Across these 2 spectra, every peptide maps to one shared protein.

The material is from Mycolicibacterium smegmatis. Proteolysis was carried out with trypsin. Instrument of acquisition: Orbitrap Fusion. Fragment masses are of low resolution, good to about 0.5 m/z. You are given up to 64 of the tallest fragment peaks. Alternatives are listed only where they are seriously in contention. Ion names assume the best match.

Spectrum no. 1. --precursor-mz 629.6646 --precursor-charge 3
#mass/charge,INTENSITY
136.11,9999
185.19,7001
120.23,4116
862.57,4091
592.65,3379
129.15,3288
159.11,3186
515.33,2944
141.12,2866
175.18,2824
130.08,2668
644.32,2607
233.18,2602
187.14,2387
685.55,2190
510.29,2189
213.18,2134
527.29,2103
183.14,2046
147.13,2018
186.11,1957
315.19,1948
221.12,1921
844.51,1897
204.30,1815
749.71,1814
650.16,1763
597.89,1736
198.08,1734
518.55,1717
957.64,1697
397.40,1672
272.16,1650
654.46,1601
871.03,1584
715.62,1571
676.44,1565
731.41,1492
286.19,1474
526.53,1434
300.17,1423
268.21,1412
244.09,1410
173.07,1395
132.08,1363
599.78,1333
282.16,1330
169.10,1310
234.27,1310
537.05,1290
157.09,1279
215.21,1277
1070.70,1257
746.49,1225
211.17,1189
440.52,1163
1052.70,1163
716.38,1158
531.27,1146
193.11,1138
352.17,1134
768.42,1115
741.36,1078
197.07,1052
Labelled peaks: {"y1-H2O": 129.15, "imm. Y": 136.11, "y1": 147.13, "y3²⁺": 159.11, "y2-NH3": 187.14, "a2": 193.11, "y2": 204.30, "b2": 221.12, "b3": 352.17, "y7": 731.41, "y14²⁺": 768.42, "y8": 844.51, "y16²⁺": 862.57, "b16²⁺": 871.03, "y9": 957.64, "y10": 1070.70}
Ranking:
1. YGMNITHILLNNGELGK, probability 99%

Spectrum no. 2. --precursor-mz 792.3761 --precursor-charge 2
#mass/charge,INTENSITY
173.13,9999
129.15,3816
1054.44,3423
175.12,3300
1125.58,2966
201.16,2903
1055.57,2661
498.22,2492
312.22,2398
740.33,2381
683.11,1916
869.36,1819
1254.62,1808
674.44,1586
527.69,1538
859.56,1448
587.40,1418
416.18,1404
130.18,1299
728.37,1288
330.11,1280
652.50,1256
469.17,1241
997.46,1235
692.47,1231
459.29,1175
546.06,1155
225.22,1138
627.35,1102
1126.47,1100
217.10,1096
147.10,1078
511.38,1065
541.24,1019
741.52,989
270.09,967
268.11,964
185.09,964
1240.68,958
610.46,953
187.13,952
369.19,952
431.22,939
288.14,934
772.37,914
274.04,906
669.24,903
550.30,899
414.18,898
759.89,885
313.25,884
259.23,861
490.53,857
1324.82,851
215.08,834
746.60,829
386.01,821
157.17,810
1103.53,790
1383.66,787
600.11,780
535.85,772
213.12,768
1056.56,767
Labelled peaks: {"y1-H2O": 157.17, "a2": 173.13, "y1": 175.12, "b2": 201.16, "y2 or b3-H2O": 312.22, "b3": 330.11, "a4": 431.22, "b4": 459.29, "y3": 498.22, "y8²⁺": 527.69, "b6": 587.40, "y4": 627.35, "y11²⁺": 692.47, "y5": 740.33, "y5 M+1": 741.52, "y6": 869.36, "y7": 997.46, "y8": 1054.44, "y8 M+1": 1055.57, "y9": 1125.58, "y9 M+1": 1126.47, "y10": 1254.62, "y11": 1383.66}
Ranking:
1. TVEEAGQELEWHR, probability 99%

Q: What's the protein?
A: Thiamine pyrophosphate enzyme-like TPP binding protein (MSMEI_5442, I7FSS5).

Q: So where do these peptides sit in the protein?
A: TVEEAGQELEWHR (2-14), YGMNITHILLNNGELGK (568-584).

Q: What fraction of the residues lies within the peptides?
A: Coverage = 30/651 residues = 5%.